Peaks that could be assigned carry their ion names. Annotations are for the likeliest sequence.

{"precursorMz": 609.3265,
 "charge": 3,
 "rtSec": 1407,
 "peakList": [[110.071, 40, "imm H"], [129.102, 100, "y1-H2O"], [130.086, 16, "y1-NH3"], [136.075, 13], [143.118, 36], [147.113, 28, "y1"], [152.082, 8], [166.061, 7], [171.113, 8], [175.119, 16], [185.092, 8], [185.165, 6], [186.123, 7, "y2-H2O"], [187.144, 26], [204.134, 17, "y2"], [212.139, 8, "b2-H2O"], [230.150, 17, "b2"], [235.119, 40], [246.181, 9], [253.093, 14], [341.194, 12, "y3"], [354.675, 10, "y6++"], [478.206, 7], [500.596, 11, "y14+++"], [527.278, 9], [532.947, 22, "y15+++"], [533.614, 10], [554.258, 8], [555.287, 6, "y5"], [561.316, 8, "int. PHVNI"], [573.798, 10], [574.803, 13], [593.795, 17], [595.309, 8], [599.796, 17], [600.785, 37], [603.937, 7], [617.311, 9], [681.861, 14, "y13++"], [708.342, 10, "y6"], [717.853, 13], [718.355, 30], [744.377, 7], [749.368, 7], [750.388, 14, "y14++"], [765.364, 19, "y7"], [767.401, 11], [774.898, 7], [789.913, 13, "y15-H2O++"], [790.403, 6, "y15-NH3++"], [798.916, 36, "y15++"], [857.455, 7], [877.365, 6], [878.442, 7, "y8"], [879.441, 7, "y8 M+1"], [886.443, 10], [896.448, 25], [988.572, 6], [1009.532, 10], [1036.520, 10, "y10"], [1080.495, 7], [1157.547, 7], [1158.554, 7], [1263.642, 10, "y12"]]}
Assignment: TKPHVNIGTIGH[Oxidation]VDHGK
Confidence in the match: 90%
Modified residues: oxidation on H12
Monoisotopic mass: 1824.9595 Da
Mass error: -1.0 ppm

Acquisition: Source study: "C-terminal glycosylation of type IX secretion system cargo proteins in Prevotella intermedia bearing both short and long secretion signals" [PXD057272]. The sample analysed here came from Prevotella intermedia ATCC 25611 = DSM 20706. The peptides result from digestion with trypsin. Data were collected on Orbitrap Fusion Lumos.